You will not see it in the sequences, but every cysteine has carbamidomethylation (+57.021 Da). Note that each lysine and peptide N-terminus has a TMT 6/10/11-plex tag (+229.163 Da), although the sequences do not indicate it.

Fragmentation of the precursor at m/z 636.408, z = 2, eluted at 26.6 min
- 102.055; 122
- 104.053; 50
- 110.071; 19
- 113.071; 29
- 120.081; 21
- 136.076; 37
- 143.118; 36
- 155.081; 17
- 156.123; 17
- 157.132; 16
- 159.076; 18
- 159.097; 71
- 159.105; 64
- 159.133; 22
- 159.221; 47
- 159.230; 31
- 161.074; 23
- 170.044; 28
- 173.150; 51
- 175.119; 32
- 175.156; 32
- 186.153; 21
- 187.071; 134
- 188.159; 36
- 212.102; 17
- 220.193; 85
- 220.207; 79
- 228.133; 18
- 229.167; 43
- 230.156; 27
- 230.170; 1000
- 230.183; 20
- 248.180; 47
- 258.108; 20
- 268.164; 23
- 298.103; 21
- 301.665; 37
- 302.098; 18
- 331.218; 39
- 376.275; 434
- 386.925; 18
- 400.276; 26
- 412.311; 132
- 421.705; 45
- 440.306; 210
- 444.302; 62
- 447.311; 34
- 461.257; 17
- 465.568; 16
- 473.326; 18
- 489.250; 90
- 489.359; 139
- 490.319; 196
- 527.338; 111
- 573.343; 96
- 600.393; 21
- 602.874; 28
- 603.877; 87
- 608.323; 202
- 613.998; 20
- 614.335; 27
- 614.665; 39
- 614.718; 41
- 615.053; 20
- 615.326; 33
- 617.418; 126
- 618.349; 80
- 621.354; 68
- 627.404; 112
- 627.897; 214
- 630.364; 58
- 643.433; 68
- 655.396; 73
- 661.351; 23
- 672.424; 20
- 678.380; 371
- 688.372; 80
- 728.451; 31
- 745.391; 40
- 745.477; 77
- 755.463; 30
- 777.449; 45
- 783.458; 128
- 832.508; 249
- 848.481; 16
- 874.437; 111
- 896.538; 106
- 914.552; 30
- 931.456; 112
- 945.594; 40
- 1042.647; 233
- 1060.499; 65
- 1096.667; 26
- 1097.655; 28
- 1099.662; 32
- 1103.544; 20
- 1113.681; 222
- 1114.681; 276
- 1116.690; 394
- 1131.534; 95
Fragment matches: 376.275 is y1 +K, 489.359 is y2 +L, 617.418 is y3 +Q, 745.477 is y4 +Q, 832.508 is y5 +S, 945.594 is y6 +I, 440.306 is b2 +PI, 527.338 is b3 +S, 655.396 is b4 +Q, 783.458 is b5 +Q, 896.538 is b6 +L, 600.393 is y3-NH3, 728.451 is y4-NH3, 412.311 is a2, 755.463 is a5, 627.404 is parent-H2O++, 627.897 is parent-NH3++, 230.170 is tag ion
Proposed sequence: PISQQLK, 0.99
Mods: only the fixed ones
Matched intensity: 39%
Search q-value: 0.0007
Protein: 3-phosphoshikimate 1-carboxyvinyltransferase (aroA, A0ABX6NGV2)
Measured neutral mass: 1270.801 Da
Order taken from the database: none

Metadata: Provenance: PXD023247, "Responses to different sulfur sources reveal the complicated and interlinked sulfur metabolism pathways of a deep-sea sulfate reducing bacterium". The biological material was derived from Oceanidesulfovibrio marinus. Conditions of this sample: run type: fraction series; strain: CS1; material: cells. For digestion, trypsin was used. Instrument used: Q Exactive Plus. Fragmentation used: HCD.